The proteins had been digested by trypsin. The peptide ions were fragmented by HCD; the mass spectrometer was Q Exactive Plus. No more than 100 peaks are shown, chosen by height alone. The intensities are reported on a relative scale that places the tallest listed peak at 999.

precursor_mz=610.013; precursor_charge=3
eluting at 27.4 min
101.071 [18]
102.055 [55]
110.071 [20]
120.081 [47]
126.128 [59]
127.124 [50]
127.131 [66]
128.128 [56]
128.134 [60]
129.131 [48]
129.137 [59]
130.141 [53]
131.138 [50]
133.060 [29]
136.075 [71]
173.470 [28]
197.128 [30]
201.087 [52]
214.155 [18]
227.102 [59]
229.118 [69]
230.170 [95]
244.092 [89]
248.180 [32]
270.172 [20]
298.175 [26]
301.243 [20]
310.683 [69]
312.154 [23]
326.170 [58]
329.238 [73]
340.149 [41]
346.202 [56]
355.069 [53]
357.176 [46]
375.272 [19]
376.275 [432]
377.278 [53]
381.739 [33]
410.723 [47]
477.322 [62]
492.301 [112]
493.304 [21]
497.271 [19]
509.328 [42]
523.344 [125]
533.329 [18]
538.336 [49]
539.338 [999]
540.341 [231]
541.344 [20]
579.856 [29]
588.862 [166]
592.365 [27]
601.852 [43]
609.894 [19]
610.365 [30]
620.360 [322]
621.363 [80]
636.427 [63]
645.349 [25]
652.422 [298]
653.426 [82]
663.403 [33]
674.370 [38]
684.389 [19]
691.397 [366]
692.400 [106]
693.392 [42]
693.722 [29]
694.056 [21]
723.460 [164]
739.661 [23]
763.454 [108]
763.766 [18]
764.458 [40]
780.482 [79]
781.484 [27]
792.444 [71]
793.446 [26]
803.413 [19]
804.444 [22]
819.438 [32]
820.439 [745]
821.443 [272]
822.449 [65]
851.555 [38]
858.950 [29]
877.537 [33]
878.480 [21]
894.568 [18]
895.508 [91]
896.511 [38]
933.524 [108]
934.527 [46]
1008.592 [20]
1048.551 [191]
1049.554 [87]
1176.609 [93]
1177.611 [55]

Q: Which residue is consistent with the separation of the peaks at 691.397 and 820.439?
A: Measured gap 129.042 versus residue mass 129.043: a match to glutamate (E).

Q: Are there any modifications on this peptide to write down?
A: Yes, it is modified: a TMT 6/10/11-plex tag on the N-terminus and a TMT 6/10/11-plex tag on K11.

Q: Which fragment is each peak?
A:
  101.071 Q immonium
  102.055 E immonium
  126.128 tag reporter
  127.124 tag reporter
  127.131 tag reporter
  128.128 tag reporter
  128.134 tag reporter
  129.131 tag reporter
  129.137 tag reporter
  130.141 tag reporter
  131.138 tag reporter
  136.075 Y immonium
  201.087 int(AE)
  229.118 int(LD)
  230.170 tag ion
  244.092 int(DQ)
  270.172 y2++
  301.243 a1
  329.238 b1
  357.176 int(LDQ)
  376.275 y1
  377.278 y1 iso1
  492.301 b2
  493.304 b2 iso1
  539.338 y2
  540.341 y2 iso1
  541.344 y2 iso2
  592.365 a3
  620.360 b3
  621.363 b3 iso1
  652.422 y3
  653.426 y3 iso1
  663.403 a4
  674.370 b4-NH3
  691.397 b4
  692.400 b4 iso1
  763.454 y4-NH3
  764.458 y4-NH3 iso1
  780.482 y4
  781.484 y4 iso1
  792.444 a5
  793.446 a5 iso1
  803.413 b5-NH3
  820.439 b5
  821.443 b5 iso1
  822.449 b5 iso2
  878.480 y5-NH3
  895.508 y5
  896.511 y5 iso1
  933.524 b6
  934.527 b6 iso1
  1008.592 y6
  1048.551 b7
  1049.554 b7 iso1
  1176.609 b8
  1177.611 b8 iso1

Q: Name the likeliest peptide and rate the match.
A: (tmt)-VYQAELDQLYK(tmt) - near certain

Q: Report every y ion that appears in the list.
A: y1, y2, y3, y4, y5 and y6.